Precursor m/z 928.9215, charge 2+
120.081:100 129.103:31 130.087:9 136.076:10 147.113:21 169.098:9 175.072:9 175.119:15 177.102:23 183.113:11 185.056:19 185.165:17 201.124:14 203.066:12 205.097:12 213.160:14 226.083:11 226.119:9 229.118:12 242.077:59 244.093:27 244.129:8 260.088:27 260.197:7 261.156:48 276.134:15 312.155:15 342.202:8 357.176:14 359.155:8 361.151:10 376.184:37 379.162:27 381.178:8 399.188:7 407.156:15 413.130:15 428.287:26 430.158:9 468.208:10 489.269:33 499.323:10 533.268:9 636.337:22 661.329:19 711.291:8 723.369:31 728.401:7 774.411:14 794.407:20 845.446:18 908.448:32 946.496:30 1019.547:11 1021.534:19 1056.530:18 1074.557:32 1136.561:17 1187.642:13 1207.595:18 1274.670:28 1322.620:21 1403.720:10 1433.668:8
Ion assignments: imm(F) at 120.08, b3-H2O at 242.08, y2 at 261.16, y3 at 376.18, y4 at 489.27, y8 at 908.45, y1-H2O at 129.10, y6 at 723.37, int QD at 244.09, b3 at 260.09, a4 at 379.16, int GF-CO at 177.10, y5 at 636.34, y1 at 147.11, y12 at 1322.62, y7 at 794.41, b2-H2O at 185.06, y9 at 1021.53, y11 at 1207.60, y10 at 1136.56, b4 at 407.16, int FQ at 276.13, int DI-CO at 201.12, b2 at 203.07, int DI at 229.12, int GF at 205.10, int QDAD at 430.16, a2 at 175.07, y1-NH3 at 130.09, y2-NH3 at 244.13, y13-NH3 at 1433.67, y3-NH3 at 359.16
Suggested sequence: DSGFQDADINASFLDNK (99%)
Modifications: none
Molecular formula: C79H117N21O31
Theoretical neutral mass: 1855.8224 Da
Share of listed intensity explained: 63%
Neutral mass: 1855.828 Da
Residues the ladder does not order: D1-S2

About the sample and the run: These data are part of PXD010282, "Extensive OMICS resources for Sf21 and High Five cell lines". Species listed for the study: Spodoptera frugiperda and Trichoplusia ni. Sample conditions: strain: Sf21; material: cells; extract: tryptic peptides, high pH reversed-phase prefractionated; method: MaxQuant Andromeda peak list, HCD FTMS. Proteolysis was carried out with trypsin. Processing: isotope clusters collapsed and converted to charge 1; other peaks left as measured.